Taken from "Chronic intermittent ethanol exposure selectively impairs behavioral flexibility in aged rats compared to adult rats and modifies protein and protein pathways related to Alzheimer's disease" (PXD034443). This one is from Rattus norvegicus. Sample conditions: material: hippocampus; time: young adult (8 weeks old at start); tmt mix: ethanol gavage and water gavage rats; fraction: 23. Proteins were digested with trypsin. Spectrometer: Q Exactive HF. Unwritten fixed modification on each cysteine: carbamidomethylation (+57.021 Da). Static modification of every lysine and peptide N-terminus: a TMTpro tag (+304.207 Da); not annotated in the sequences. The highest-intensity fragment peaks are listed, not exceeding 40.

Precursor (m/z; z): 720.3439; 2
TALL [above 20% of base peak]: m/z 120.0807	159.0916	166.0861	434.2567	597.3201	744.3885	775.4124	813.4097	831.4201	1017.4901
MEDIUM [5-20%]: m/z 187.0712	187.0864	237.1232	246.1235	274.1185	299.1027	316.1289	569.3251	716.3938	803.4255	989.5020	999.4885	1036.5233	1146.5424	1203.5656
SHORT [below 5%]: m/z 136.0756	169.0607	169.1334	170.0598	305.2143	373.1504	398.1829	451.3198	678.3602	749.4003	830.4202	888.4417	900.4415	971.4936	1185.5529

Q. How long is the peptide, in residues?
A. 9 residues in total.

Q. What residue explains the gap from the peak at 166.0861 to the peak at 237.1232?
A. With a residue mass of 71.0371, alanine (A) matches the gap of 71.0371.

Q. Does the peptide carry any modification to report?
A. The answer is no.

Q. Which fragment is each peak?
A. 166.0861 = y1 +F, 237.1232 = y2 +A, 434.2567 = b1 +E, 597.3201 = b2 +Y, 744.3885 = b3 +F, 831.4201 = b4 +S, 1017.4901 = b5 +W, 1146.5424 = b6 +E, 1203.5656 = b7 +G, 813.4097 = b4-H2O, 999.4885 = b5-H2O, 1185.5529 = b7-H2O, 569.3251 = a2, 716.3938 = a3, 803.4255 = a4, 989.5020 = a5, 169.0607 = internal-EG-H2O, 187.0712 = internal-EG, 246.1235 = internal-SW-CO, 274.1185 = internal-SW, 316.1289 = internal-WE, 373.1504 = internal-WEG, 120.0807 = immonium F, 136.0756 = immonium Y, 159.0916 = immonium W, 305.2143 = intact tag

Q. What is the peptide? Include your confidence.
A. EYFSWEGAF (confidence 99%)

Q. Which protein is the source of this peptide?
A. Elongation factor 1-gamma (Eef1g, Q68FR6), residues 415 to 423 (other genes whose proteins hold it: 2).